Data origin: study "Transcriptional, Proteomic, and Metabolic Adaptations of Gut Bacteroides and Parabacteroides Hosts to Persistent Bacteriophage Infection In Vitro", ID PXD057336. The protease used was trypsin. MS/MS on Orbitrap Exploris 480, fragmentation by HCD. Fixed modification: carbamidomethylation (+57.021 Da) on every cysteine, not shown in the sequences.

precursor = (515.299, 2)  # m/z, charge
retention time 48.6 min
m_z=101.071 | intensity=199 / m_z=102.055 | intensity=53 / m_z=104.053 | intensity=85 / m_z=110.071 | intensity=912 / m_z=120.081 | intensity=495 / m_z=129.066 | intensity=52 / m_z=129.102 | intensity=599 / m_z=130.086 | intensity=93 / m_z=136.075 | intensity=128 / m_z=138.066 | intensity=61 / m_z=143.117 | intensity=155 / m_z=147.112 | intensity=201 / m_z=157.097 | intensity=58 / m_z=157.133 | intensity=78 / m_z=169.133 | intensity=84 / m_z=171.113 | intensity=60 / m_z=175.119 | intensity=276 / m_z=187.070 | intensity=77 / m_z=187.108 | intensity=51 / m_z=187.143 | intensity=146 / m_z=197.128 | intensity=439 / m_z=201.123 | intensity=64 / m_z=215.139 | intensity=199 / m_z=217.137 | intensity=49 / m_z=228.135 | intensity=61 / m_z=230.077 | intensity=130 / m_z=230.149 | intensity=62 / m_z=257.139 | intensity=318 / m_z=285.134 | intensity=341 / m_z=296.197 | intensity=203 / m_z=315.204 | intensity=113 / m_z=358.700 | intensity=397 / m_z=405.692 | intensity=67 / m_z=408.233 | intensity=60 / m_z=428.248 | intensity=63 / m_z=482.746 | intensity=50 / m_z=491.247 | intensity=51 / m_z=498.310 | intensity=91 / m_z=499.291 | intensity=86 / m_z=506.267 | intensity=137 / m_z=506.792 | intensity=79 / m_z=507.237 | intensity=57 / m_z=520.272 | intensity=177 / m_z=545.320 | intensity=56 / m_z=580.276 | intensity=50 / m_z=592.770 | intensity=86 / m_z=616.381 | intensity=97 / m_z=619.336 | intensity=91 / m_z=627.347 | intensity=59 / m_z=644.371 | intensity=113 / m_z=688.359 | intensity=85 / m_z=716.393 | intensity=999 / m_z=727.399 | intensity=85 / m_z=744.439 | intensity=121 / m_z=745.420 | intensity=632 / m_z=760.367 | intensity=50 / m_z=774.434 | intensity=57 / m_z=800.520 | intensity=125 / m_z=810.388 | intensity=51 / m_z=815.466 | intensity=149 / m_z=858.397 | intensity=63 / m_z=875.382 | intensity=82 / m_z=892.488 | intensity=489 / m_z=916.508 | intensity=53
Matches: {"LTVPVTNTGK": "almost certain"}
Modified residues: none
Theoretical neutral mass: 1028.5866 Da
Matched intensity: 36%
Backbone bonds with an ion: 6 of 9
Neutral mass: 1028.583 Da
Peak annotations:
129.102 y1-H2O
130.086 y1-NH3
147.112 y1
187.108 y2-NH3
187.143 a2
197.128 b2-H2O
215.139 b2
296.197 b3-H2O
358.700 y7^2+
408.233 y8^2+
520.272 y5
619.336 y6
716.393 y7
815.466 y8
916.508 y9
Probably mixed in: KVEAAQFVATHDGEVCPAK (4+, m/z 515.01): y3 315.204, b4 428.248, b6 627.347, y7 760.367